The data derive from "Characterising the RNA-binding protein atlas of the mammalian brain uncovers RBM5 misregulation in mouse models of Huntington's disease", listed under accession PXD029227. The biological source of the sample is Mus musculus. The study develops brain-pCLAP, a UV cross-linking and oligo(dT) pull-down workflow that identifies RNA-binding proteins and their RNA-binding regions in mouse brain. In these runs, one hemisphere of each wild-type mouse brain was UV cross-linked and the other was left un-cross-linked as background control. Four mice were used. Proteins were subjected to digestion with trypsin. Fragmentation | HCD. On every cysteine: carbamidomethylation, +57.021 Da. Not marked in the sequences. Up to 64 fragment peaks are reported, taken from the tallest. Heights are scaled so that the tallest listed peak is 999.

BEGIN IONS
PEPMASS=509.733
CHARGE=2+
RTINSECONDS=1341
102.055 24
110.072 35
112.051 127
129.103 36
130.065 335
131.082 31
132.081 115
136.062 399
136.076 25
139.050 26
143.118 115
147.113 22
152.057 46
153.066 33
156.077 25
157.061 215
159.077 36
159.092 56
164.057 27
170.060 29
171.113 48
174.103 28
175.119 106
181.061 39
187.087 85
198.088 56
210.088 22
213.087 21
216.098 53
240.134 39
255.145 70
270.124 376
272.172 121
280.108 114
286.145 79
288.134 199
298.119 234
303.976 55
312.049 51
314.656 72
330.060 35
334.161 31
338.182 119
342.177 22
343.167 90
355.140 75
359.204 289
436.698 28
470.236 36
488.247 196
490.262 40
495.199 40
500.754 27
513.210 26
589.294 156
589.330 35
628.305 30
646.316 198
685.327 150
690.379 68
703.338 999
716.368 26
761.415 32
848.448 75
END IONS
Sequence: EWGGTESPR
P(correct): 99%
Formula: C43H63N13O16
Calculated monoisotopic mass: 1017.4516 Da
Intensity explained: 53%
Backbone bonds with an ion: 7 of 8
Order not shown by the fragments: E1-W2
Assigned peaks: 102.055 a1 | 131.082 int. GT-CO | 159.077 int. GT | 159.092 imm W | 175.119 y1 | 198.088 int. GGT-H2O | 216.098 int. GGT | 255.145 y2-NH3 | 272.172 y2 | 286.145 y5-H2O(2+) | 288.134 a2 | 298.119 b2-H2O | 314.656 y6-H2O(2+) | 342.177 y3-NH3 | 343.167 y7-H2O(2+) | 355.140 b3-H2O | 359.204 y3 | 436.698 y8-NH3(2+) | 470.236 y4-H2O | 488.247 y4 | 513.210 b5-H2O | 589.294 y5 | 628.305 y6-H2O | 646.316 y6 | 685.327 y7-H2O | 703.338 y7
Looks chimeric with: GLSATVTGGQK [z=2] - 147.113 y1 | 171.113 b2 | 490.262 y5 | 589.330 y6 | 690.379 y7 | 761.415 y8 | 848.448 y9